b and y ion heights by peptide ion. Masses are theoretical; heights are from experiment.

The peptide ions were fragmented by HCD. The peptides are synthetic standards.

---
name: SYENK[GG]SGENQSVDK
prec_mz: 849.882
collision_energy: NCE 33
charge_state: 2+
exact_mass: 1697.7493
data:
  147.113: 10  # y1
  251.103: 30  # b2
  262.140: 35  # y2
  361.208: 11  # y3
  380.145: 13  # b3
  448.240: 26  # y4
  494.188: 6  # b4
  576.299: 7  # y5
  603.291: 10  # y10 2+
  660.313: 7  # y11 2+
  690.342: 20  # y6
  724.834: 4  # y12 2+
  736.326: 17  # b5
  806.366: 4  # y13 2+
  819.384: 8  # y7
  823.358: 6  # b6
  876.406: 51  # y8
  963.438: 100  # y9
  1009.422: 3  # b8
  1123.465: 2  # b9
  1205.576: 18  # y10
  1251.524: 2  # b10
  1319.619: 13  # y11
  1448.661: 5  # y12
  1552.651: 1  # b13

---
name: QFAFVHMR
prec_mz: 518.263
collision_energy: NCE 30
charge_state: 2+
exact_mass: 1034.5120
data:
  175.119: 18  # y1
  271.647: 7  # y4 2+
  276.134: 9  # b2
  306.159: 19  # y2
  345.181: 15  # y5 2+
  347.171: 9  # b3
  380.700: 12  # y6 2+
  443.218: 61  # y3
  454.234: 3  # y7 2+
  542.287: 51  # y4
  593.308: 2  # b5
  689.355: 50  # y5
  760.392: 100  # y6
  907.461: 12  # y7

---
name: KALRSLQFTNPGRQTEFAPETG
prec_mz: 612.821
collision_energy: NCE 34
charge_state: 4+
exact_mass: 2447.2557
data:
  177.087: 100  # y2
  186.124: 1  # b5 3+
  200.139: 2  # b2
  306.130: 2  # y3
  335.224: 2  # b6 2+
  399.253: 13  # b7 2+
  403.182: 32  # y4
  469.325: 2  # b4
  472.787: 10  # b8 2+
  474.219: 2  # y5
  523.311: 14  # b9 2+
  533.302: 1  # b14 3+
  566.985: 6  # b15 3+
  580.333: 26  # b10 2+
  609.999: 56  # b16 3+
  659.022: 16  # b17 3+
  669.441: 2  # b6
  682.701: 5  # b18 3+
  735.420: 2  # b13 2+
  797.499: 6  # b7
  849.974: 4  # b15 2+
  914.495: 77  # b16 2+
  944.568: 3  # b8
  988.029: 34  # b17 2+
  1023.548: 41  # b18 2+
  1045.615: 2  # b9
  1159.658: 3  # b10

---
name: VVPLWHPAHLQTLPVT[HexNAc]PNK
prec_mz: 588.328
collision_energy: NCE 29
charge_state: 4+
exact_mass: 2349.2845
data:
  147.113: 4  # y1
  199.144: 100  # b2
  261.156: 4  # y2
  358.208: 67  # y3
  429.732: 8  # y6 2+
  639.859: 10  # b11 2+
  657.369: 8  # y10 2+
  690.383: 3  # b12 2+
  718.057: 24  # y17 3+
  732.419: 4  # b6
  746.925: 4  # b13 2+
  761.404: 8  # y5
  858.457: 22  # y6
  971.541: 9  # y7

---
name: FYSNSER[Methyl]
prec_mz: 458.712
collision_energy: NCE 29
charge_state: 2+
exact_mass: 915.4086
data:
  189.135: 8  # y1
  311.139: 7  # b2
  318.177: 1  # y2
  405.209: 5  # y3
  519.252: 9  # y4
  606.284: 100  # y5
  769.348: 21  # y6

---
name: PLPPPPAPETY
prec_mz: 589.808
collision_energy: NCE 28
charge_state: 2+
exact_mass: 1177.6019
data:
  182.081: 87  # y1
  211.144: 24  # b2
  283.129: 54  # y2
  405.250: 14  # b4
  502.302: 10  # b5
  509.224: 63  # y4
  580.261: 11  # y5
  670.392: 100  # b7
  677.314: 9  # y6
  767.445: 8  # b8
  774.367: 39  # y7
  871.420: 8  # y8
  896.488: 23  # b9
  968.472: 13  # y9